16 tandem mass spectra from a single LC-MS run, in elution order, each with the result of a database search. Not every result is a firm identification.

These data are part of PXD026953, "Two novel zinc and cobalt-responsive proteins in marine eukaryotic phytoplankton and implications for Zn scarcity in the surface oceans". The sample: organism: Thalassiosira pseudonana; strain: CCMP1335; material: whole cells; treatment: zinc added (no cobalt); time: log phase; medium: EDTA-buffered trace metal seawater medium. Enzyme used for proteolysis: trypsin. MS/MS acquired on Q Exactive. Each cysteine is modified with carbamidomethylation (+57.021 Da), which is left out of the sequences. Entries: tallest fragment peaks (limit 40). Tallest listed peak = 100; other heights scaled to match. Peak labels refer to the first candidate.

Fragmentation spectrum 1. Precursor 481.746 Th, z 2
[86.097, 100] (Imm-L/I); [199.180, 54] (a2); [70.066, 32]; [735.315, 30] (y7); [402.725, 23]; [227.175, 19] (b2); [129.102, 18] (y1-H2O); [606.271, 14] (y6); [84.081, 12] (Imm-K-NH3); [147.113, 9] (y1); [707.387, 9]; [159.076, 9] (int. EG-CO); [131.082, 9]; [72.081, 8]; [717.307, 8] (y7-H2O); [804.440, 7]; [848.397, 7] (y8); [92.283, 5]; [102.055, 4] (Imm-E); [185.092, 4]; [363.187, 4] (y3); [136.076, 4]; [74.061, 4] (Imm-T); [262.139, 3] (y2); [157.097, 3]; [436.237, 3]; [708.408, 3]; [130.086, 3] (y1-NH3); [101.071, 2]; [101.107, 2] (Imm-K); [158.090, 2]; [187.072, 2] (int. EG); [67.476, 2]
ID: LLEGGETDK selected as M+1
ID confidence: 99%

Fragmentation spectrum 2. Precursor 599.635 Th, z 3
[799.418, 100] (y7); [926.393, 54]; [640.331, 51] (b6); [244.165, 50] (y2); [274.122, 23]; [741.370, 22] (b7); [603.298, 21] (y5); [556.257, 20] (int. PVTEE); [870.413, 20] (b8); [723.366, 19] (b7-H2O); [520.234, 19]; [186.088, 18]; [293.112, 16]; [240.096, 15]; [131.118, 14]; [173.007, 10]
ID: K[Methyl]EEPAATEQPVTEEPK
ID confidence: 20%
Could also be: KE[Methyl]EPAATEQPVTEEPK 10%; KEE[Methyl]PAATEQPVTEEPK 10%; anything else 60%

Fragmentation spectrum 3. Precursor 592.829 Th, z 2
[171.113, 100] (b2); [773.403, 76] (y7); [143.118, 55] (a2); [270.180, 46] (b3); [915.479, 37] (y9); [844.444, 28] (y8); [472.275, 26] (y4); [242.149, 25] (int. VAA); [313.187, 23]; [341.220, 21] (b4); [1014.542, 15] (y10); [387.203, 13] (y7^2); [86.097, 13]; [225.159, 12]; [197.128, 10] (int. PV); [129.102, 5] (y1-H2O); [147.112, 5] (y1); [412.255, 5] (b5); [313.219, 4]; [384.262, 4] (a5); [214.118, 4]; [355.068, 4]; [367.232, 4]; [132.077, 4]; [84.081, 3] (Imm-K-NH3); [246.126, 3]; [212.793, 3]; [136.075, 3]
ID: AVVAAP[Oxidation]STPVEK
ID confidence: 70%
Could also be: anything else 30%

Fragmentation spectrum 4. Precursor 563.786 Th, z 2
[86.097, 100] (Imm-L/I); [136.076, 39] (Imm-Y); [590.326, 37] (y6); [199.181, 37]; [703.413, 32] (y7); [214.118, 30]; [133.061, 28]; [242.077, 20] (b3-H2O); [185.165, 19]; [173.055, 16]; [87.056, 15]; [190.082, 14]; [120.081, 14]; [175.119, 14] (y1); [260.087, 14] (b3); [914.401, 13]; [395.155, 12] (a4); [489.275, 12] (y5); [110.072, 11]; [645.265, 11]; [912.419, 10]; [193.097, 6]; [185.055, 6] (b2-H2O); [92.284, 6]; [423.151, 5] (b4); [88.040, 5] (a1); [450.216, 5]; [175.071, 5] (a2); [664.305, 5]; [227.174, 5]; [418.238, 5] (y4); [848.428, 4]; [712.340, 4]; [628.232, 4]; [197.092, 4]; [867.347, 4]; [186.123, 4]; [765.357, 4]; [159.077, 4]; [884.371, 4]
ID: DSGYLTAATAR selected as M+1
ID confidence: 90%

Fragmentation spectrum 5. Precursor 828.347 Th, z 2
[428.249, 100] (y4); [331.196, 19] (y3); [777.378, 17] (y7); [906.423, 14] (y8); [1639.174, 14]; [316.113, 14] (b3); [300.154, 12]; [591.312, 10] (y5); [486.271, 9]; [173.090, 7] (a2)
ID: AEDM[Oxidation]TWEGEYPPSK
ID confidence: 70%
Could also be: AEDMTW[Oxidation]EGEYPPSK 20%

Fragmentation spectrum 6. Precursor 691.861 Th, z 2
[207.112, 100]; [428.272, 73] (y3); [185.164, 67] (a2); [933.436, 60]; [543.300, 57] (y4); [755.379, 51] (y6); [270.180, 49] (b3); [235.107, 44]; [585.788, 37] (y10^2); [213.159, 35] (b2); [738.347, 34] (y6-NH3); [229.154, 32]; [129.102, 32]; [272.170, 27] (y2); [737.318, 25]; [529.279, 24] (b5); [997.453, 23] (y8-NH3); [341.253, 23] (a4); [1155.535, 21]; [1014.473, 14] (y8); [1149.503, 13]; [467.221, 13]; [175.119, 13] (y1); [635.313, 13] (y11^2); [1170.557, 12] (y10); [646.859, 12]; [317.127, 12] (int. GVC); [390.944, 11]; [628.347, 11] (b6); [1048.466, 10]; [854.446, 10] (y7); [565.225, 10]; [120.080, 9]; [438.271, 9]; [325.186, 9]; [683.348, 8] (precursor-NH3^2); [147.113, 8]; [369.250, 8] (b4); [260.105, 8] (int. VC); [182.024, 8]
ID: LVGVCVPDDRPR
ID confidence: 99%

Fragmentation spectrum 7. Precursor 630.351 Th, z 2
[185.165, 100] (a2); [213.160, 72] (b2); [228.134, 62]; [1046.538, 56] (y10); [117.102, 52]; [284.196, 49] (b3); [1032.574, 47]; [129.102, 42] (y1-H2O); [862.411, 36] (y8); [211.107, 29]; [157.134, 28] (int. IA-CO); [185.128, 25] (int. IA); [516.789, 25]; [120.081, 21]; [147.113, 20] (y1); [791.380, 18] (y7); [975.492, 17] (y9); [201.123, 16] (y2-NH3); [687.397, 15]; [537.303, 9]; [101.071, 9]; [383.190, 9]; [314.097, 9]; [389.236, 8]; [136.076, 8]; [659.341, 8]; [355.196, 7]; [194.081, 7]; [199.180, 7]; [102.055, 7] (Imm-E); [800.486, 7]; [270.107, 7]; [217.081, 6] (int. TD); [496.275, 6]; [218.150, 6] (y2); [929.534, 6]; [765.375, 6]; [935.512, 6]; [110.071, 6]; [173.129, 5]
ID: VIAIATDDELAK selected as M+1
ID confidence: 99%

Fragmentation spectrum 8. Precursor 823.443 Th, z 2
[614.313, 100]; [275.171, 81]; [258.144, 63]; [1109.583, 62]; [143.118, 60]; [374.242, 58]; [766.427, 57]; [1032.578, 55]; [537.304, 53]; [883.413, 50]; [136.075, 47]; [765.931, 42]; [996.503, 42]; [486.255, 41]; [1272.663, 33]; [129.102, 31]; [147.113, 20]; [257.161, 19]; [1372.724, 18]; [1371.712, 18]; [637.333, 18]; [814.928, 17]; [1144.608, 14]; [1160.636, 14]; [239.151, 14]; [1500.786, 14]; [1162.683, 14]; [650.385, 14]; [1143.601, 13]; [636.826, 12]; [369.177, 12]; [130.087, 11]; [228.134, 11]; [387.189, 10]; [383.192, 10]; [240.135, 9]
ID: unidentified

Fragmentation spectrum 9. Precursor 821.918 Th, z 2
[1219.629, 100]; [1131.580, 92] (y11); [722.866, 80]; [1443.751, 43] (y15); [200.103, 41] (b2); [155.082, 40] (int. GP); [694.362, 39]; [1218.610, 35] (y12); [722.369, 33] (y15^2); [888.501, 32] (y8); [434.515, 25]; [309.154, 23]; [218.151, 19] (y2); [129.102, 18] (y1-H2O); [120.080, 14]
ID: AQGPASGGEISDELLAK
ID confidence: 90%

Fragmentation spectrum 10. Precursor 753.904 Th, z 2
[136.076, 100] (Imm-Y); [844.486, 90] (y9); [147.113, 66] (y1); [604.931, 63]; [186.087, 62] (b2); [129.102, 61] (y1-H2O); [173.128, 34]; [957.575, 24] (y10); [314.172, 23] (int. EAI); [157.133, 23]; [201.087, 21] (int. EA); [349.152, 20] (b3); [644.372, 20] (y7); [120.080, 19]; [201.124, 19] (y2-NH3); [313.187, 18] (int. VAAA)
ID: ANYEAITVANVAAAK selected as M+1
ID confidence: 90%

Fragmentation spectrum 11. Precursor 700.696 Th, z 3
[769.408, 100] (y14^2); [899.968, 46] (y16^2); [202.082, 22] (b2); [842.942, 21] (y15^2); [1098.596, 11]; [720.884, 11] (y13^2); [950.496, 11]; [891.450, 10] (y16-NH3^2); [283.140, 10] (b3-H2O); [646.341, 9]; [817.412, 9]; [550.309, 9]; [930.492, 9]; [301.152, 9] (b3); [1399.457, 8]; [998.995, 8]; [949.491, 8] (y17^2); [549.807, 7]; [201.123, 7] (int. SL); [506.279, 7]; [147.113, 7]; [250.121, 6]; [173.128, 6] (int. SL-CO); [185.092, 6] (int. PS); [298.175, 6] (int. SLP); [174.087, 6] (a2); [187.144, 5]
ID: NSVNFPSASLPNRPENSIR selected as M+1
ID confidence: 90%

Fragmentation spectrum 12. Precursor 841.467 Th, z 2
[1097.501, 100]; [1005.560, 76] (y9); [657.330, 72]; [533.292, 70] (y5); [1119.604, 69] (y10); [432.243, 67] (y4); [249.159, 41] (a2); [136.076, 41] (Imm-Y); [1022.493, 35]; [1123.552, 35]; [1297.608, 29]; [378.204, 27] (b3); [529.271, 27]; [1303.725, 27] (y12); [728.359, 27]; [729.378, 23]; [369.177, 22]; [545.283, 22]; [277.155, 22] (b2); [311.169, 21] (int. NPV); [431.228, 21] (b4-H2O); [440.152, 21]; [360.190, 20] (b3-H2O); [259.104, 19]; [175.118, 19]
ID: LYTAINPVYITPTSK selected as M+1
ID confidence: 90%

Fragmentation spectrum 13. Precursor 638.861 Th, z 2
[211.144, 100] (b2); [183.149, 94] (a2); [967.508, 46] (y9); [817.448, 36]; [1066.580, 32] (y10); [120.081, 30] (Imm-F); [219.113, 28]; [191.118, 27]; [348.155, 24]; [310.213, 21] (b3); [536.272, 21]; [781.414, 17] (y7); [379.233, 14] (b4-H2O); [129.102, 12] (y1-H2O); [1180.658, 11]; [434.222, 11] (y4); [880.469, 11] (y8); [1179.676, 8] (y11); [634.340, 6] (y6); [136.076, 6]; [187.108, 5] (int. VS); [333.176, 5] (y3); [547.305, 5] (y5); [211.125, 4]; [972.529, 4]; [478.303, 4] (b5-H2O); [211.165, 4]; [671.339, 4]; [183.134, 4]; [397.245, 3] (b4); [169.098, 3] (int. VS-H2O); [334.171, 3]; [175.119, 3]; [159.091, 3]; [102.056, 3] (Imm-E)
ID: PLVSVFSLTGEK
ID confidence: 99%

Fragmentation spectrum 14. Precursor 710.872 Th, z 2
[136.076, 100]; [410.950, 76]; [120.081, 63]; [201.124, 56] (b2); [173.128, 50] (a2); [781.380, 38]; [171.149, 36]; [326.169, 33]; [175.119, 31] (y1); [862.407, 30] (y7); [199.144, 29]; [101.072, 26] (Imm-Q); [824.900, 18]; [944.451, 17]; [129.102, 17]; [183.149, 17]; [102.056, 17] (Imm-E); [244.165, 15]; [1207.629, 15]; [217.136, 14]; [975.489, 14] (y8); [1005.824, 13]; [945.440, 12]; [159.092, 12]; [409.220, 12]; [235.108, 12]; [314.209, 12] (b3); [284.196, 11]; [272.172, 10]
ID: TVLMIADQMLER selected as M+1
ID confidence: 45%
Could also be: TVLMLADQMLER selected as M+1 45%

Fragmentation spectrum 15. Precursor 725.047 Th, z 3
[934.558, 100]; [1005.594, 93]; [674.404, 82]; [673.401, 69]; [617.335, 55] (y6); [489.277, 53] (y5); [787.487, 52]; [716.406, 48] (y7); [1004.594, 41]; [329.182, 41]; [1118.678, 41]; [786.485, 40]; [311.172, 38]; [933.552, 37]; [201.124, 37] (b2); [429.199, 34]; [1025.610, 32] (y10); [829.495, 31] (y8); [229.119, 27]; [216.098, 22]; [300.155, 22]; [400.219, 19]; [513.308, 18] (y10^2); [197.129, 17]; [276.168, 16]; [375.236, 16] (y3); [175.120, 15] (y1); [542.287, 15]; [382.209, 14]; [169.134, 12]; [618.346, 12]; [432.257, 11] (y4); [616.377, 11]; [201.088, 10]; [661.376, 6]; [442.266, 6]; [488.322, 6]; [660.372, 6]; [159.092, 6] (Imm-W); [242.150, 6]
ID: SLDEIWMNSAPVIVQGGSLR selected as M+1
ID confidence: 85%
Could also be: anything else 15%

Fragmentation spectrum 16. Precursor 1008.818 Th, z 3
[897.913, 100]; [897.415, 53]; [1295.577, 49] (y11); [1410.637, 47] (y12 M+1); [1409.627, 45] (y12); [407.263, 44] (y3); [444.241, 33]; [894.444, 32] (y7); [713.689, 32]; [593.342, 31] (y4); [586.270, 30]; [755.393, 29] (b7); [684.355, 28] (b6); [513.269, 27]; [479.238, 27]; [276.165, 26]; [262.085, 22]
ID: VLEVNEALTDEP[Oxidation]GMVNSNAEDDAWFIK selected as M+2
ID confidence: 45%
Could also be: VLEVNEALTDEPGM[Oxidation]VNSNAEDDAWFIK selected as M+2 45%